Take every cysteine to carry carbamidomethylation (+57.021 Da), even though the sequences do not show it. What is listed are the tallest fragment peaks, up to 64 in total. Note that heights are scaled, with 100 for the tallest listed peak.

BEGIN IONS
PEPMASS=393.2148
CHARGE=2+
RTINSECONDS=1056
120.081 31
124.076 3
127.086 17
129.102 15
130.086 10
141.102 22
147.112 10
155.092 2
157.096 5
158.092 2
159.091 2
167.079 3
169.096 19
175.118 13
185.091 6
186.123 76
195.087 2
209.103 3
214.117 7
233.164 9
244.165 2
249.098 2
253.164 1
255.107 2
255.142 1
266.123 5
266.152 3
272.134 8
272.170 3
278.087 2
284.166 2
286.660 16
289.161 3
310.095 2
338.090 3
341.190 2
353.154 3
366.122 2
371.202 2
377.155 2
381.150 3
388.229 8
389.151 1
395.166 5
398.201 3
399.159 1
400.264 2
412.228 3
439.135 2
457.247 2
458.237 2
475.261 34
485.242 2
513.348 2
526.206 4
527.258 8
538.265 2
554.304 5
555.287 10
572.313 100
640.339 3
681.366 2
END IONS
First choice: NVPSVNR (prob. 98%)
Modifications: none
Error: -5.2 ppm
Bonds covered: 5 of 6
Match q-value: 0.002
Protein's organism: Mus musculus
Precursor neutral mass: 784.415 Da
Assignments: 157.096 internal-PS-CO; 158.092 y1-NH3; 167.079 internal-PS-H2O; 175.118 y1; 185.091 internal-PS; 186.123 a2; 214.117 b2; 272.134 y2-NH3; 286.660 y5++; 289.161 y2; 371.202 y3-NH3; 388.229 y3; 398.201 b4; 457.247 y4-H2O; 458.237 y4-NH3; 475.261 y4; 554.304 y5-H2O; 555.287 y5-NH3; 572.313 y5
Looks chimeric with: FLDAGHK [z=2] - 147.112 y1; 341.190 y3; 412.228 y4; 527.258 y5; 640.339 y6

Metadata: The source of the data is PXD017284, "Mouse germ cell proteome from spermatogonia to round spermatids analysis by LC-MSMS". The sample material stems from Mus musculus. Recorded for this sample: material: male germ cells; fraction: fraction 2. Protease: trypsin. Precursors were fragmented using HCD; instrument: Q Exactive HF.